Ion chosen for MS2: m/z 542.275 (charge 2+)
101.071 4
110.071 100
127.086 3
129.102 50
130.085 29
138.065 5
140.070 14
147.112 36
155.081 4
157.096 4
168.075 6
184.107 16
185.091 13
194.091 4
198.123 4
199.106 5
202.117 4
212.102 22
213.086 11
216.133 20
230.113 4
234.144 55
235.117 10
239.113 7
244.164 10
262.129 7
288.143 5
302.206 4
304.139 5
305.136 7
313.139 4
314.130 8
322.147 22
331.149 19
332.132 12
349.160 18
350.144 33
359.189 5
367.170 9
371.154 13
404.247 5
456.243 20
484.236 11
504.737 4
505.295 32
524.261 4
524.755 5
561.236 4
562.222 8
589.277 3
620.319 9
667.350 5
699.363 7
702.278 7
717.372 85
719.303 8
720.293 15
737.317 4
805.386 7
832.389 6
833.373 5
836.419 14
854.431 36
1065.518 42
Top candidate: QTHPDTGISK - 0.99
Monoisotopic mass: 1082.5356 Da
Explained intensity: 71%
Fragment assignments: a1 at 101.07; imm(H) at 110.07; y1-H2O at 129.10; y1-NH3 at 130.09; y1 at 147.11; a2 at 202.12; b2-H2O at 212.10; b2-NH3 at 213.09; y2-H2O at 216.13; b2 at 230.11; y2 at 234.14; int(HP) at 235.12; int(TH) at 239.11; b3-H2O at 349.16; b3-NH3 at 350.14; y7 2+ at 359.19; b3 at 367.17; int(PDTG) at 371.15; y4 at 404.25; int(PDTGI) at 484.24; y5 at 505.30; b5-H2O at 561.24; b5-NH3 at 562.22; y6 at 620.32; y7-H2O at 699.36; y7 at 717.37; b7-H2O at 719.30; b7-NH3 at 720.29; b7 at 737.32; b8-H2O at 832.39; b8-NH3 at 833.37; y8-H2O at 836.42; y8 at 854.43

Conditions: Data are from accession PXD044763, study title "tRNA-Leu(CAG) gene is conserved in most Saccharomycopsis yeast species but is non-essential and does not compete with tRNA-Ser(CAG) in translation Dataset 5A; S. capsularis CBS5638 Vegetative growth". The sample is from Saccharomycopsis capsularis. Cells scraped from YPD agar; Preomics iST lysis, LysC/trypsin digestion, with or without iST column fractionation; C18 nanoLC (60 or 180 min gradient) on Q Exactive, data-dependent top-12 HCD. Digestion: trypsin. MS instrument: Q Exactive. Fragments with a clear isotope pattern were recalculated as singly charged ions.